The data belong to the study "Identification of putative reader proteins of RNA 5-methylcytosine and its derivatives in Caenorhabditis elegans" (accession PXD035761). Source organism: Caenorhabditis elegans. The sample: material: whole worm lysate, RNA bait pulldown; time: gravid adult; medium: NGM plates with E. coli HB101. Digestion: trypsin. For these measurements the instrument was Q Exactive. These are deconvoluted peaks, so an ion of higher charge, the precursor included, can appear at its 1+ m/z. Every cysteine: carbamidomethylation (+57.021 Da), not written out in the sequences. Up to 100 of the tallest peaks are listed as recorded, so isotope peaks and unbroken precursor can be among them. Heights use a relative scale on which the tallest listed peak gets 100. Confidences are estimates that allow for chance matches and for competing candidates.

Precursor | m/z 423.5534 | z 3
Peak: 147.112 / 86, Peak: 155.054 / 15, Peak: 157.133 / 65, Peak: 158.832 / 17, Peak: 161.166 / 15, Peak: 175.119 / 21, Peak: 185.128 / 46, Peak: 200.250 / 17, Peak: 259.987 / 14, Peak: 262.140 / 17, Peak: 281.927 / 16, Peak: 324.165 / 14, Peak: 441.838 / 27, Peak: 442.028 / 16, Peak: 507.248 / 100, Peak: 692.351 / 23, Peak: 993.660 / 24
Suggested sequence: LAAPSHWMLDK
Reliability: high, 99%
Modifications: none | Error: +0.0 ppm | Cleavages seen: 5 of 10 | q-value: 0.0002 | From protein: Small ribosomal subunit protein eS4 (rps-4, Q9N3X2) | Protein positions: 11-21 | Species: Caenorhabditis elegans | Precursor neutral mass: 1267.638 Da | Order taken from the database: L1-A2, P4-H6, W7-L9
Peak identities: 147.112 -> y1; 157.133 -> a2; 185.128 -> b2; 262.140 -> y2; 507.248 -> y8^2; 692.351 -> y5